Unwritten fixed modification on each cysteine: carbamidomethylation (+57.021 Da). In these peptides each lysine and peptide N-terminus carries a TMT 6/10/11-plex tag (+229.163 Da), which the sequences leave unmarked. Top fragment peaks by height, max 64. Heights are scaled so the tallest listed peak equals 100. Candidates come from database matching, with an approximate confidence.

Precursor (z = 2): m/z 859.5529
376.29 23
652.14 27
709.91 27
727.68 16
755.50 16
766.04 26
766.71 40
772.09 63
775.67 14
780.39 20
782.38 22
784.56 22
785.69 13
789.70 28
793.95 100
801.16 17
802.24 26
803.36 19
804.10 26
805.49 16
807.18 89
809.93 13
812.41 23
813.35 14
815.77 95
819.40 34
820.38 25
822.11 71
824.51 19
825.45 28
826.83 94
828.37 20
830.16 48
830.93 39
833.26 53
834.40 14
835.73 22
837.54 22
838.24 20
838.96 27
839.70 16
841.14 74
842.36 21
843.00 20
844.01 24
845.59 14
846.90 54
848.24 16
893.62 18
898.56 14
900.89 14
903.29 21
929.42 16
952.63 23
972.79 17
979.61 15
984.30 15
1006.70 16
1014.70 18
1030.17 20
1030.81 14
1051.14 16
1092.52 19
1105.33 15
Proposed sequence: QIQLLLQYLK
Confidence: good, 90%
Mass error: +0.3 ppm
Explained intensity: 6%
Bonds covered: 4 of 9
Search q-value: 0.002
Protein match: Integrator complex subunit 7 (INTS7, Q9NVH2)
Residues: 252-261
Neutral mass: 1717.091 Da
Order not shown by the fragments: Q1-L4, Q7-L9
Assigned peaks:
m/z 376.29: y1
m/z 780.39: y4
m/z 893.62: y5
m/z 1006.70: y6
m/z 825.45: b5

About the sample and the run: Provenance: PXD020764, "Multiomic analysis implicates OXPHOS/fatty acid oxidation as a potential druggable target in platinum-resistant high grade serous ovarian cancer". Organism of origin: Homo sapiens. Recorded for this sample: material: cells; health: high grade serous ovarian cancer; extract: acetyl-lysine peptide enrichment (acetylome); multiplexed conditions: cell line pairs (platinum-sensitive and resistant), carboplatin 8 h, 24 h or vehicle, plus bridge channel. The peptides result from digestion with trypsin. Spectra were acquired by CID fragmentation; the instrument was Orbitrap Fusion. Expect fragment mass errors of up to 0.5 m/z.